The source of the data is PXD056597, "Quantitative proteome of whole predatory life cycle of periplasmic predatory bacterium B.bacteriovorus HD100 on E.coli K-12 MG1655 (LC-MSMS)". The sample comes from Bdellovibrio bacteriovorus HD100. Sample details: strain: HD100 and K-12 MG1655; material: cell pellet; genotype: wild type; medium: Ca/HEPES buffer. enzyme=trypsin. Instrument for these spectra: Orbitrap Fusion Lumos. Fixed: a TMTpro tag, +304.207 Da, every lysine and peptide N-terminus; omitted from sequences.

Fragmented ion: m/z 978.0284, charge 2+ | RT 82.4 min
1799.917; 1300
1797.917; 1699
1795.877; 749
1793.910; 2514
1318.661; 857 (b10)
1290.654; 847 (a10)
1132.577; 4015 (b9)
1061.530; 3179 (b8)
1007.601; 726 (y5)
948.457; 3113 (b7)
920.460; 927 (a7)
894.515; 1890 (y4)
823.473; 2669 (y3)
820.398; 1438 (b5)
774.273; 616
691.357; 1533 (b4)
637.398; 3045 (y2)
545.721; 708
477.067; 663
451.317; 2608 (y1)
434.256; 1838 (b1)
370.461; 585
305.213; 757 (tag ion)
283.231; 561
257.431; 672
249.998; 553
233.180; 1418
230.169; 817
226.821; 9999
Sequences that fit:
* EGAEEGALAWWK, secure
Calculated monoisotopic mass: 1954.0446 Da
Intensity explained: 56%
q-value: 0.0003
Source protein: Carboxyl-terminal protease (ctpA, Q6MRC0)
Location: 406-417
Protein's organism: Bdellovibrio bacteriovorus
Neutral mass: 1954.042 Da
Order taken from the database: G2-E4, G6-A7